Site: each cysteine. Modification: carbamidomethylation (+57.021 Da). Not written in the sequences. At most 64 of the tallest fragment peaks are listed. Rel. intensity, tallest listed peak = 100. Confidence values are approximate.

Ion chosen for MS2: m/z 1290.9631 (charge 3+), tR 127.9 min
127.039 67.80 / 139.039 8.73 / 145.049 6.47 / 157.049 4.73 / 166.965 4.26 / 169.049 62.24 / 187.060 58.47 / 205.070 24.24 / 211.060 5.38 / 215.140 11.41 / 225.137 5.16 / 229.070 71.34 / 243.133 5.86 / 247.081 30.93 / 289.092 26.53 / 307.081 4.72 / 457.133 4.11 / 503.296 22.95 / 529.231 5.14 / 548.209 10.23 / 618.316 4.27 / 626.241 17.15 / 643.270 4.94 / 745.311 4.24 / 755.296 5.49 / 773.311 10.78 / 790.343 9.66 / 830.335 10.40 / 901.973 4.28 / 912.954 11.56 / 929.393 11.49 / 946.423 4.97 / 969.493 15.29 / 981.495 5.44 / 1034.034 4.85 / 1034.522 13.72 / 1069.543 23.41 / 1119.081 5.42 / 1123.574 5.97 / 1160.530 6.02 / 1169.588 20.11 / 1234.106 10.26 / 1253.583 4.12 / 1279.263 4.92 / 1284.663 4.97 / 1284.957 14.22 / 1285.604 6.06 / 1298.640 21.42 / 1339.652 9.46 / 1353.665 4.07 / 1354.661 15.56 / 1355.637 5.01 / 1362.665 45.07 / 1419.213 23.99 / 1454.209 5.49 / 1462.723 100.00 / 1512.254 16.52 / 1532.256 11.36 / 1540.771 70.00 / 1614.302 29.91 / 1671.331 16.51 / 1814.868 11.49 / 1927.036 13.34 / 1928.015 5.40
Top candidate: IEDGNNFGVSIQEETVAELRTVESEAASYLDQISR selected as M+1 - good, 90%
Modified residues: none
Formula: C164H261N45O63
Calculated mass: 3868.8603 Da
Explained intensity: 55%
Protein: Proteasome activator complex subunit 3 (PSME3, P61289)
Location: 147-181
Ion assignments:
503.30: y4
618.32: y5
981.50: y8
1123.57: y10
1339.65: y12
912.95: y16²⁺
969.49: y17²⁺
1034.03: y18²⁺
1069.54: y19²⁺
1119.08: y20²⁺
1169.59: y21²⁺
1234.11: y22²⁺
1298.64: y23²⁺
1362.67: y24²⁺
1419.21: y25²⁺
1462.72: y26²⁺
1512.25: y27²⁺
1540.77: y28²⁺
1614.30: y29²⁺
1671.33: y30²⁺
243.13: b2
529.23: b5
643.27: b6
790.34: b7
946.42: b9
1034.52: y9-H2O
1353.67: y24-H2O²⁺
1454.21: y26-NH3²⁺
1532.26: y28-NH3²⁺
626.24: b6-NH3
773.31: b7-NH3
830.34: b8-NH3
929.39: b9-NH3
215.14: a2
1284.96: prec-NH3³⁺

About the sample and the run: Source species: Homo sapiens. Sample details: strain: HEK293; material: cells; method: affinity purification LC-MS/MS, Q Exactive. Digestion protease: trypsin. Fragmented by HCD.